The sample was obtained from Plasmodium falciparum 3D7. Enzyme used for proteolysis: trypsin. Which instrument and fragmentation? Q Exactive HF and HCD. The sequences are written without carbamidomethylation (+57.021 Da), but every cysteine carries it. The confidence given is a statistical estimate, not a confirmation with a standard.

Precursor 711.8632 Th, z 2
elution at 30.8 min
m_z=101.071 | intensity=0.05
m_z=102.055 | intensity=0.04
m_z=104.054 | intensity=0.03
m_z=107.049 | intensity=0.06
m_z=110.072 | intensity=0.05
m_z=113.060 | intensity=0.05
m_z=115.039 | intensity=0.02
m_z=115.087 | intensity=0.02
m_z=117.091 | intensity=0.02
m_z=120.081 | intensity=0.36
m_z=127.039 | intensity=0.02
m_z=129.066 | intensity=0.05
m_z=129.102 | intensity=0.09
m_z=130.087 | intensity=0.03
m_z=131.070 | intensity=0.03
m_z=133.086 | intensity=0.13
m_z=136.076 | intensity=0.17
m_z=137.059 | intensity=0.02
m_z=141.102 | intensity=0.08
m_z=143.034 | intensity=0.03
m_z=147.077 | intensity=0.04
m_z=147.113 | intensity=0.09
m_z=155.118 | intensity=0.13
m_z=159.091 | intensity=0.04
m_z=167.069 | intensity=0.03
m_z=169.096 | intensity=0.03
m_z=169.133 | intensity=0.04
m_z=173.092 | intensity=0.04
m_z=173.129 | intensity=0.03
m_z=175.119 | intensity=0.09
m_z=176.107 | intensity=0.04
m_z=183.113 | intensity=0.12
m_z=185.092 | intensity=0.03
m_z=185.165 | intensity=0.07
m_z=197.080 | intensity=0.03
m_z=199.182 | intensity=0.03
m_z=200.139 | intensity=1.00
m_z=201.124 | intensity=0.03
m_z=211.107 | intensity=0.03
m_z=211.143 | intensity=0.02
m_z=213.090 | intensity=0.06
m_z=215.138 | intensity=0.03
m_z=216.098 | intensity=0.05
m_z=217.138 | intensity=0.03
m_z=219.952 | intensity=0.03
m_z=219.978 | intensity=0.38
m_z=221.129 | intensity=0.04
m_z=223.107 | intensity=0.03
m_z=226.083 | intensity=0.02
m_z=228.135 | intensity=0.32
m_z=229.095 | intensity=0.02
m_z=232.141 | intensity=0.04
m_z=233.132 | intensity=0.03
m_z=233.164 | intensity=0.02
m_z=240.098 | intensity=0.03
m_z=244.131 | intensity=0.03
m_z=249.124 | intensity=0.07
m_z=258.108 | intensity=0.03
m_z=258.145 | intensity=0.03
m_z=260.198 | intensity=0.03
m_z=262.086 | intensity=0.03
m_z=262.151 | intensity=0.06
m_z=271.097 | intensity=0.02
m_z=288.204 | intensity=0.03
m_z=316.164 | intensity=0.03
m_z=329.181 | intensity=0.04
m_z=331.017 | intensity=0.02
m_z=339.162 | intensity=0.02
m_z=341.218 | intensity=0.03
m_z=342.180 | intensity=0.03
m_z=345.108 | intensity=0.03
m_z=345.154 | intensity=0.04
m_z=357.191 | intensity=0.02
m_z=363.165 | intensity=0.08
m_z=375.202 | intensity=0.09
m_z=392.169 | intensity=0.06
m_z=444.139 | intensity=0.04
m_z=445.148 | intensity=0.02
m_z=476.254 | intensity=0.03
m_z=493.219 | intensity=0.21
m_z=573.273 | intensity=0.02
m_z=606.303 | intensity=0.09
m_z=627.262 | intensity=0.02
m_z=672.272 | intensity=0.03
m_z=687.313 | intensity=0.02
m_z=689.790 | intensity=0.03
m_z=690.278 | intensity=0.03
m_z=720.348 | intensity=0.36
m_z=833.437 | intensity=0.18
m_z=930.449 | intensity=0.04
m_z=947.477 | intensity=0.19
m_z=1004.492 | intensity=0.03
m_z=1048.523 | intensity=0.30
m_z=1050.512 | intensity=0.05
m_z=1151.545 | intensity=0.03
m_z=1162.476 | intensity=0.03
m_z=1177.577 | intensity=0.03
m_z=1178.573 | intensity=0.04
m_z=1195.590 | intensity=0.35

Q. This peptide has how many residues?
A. The peptide has 12 residues.

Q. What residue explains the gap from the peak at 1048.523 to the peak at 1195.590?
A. Peak-to-peak difference 147.067; matches phenylalanine (F), residue mass 147.068.

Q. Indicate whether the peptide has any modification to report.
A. No, there is none to report.

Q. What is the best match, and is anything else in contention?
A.
  NIFTNINITCGR (prob. 99%)

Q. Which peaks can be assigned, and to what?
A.
- y1, 175.119
- y2, 232.141
- y3, 392.169
- y4, 493.219
- y5, 606.303
- y6, 720.348
- y7, 833.437
- y8, 947.477
- y9, 1048.523
- y10, 1195.590
- b2, 228.135
- b3, 375.202
- b4, 476.254
- y8-NH3, 930.449
- y10-H2O, 1177.577
- y10-NH3, 1178.573
- b2-NH3, 211.107
- b3-H2O, 357.191
- b5-NH3, 573.273
- a2, 200.139
- int(IT), 215.138
- int(TN), 216.098
- int(FT-CO), 221.129
- int(FT), 249.124
- int(TC), 262.086
- int(TNI), 329.181
- int(INI), 341.218
- int(NIN), 342.180
- int(FTN-H2O), 345.154
- int(FTN), 363.165
- immonium F, 120.081

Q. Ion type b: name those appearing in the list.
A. b2, b3 and b4.

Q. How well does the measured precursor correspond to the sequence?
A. The calculated m/z is 711.8615, so the error is +2.3 ppm.